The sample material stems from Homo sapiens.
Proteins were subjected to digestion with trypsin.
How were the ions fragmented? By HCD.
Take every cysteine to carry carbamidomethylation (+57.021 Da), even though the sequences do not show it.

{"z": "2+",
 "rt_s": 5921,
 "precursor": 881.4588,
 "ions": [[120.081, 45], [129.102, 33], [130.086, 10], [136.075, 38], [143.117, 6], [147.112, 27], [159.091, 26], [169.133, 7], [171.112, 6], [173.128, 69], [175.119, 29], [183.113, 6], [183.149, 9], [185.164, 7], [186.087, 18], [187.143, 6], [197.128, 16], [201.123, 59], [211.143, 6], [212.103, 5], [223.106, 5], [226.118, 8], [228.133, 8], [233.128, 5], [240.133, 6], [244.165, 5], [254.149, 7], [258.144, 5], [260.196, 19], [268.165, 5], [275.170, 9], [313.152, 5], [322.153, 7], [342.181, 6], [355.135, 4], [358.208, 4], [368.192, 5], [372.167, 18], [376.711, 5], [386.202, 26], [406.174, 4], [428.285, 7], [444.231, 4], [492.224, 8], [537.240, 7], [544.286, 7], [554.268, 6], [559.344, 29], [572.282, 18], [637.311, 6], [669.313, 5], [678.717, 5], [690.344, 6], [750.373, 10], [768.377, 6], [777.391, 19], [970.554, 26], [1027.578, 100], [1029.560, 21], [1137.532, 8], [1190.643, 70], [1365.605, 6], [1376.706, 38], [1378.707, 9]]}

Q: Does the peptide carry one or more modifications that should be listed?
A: Yes; deamidation on Q13.

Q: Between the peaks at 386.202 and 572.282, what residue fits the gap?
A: It works out to 186.080, which fits tryptophan (W) (residue mass 186.079).

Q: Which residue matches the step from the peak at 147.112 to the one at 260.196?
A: Measured gap 113.084 versus residue mass 113.084: a match to leucine or isoleucine (L/I).

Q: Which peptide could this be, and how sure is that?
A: SIGQWYGPNTVAQ[Deamidated]VLK [firm, 98%]

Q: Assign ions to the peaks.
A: 1027.578: y_10, 1190.643: y_11, 173.128: a_2, 201.123: b_2, 136.075: Imm-Y, 1376.706: y_12, 129.102: y_1-18, 559.344: y_5, 147.112: y_1, 159.091: Imm-W, 386.202: b_4, 970.554: y_9, 260.196: y_2, 186.087: internal GQ, 572.282: b_5, 372.167: internal GQW, 130.086: y_1-17, 544.286: a_5, 554.268: b_5-18, 240.133: b_3-18, 171.112: internal IG, 183.113: b_2-18, 143.117: internal IG-28, 368.192: b_4-18, 212.103: internal PN, 258.144: b_3, 313.152: internal PNT, 358.208: a_4

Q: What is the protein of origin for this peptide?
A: Cysteine protease ATG4B (ATG4B, Q9Y4P1), residues 138 to 153.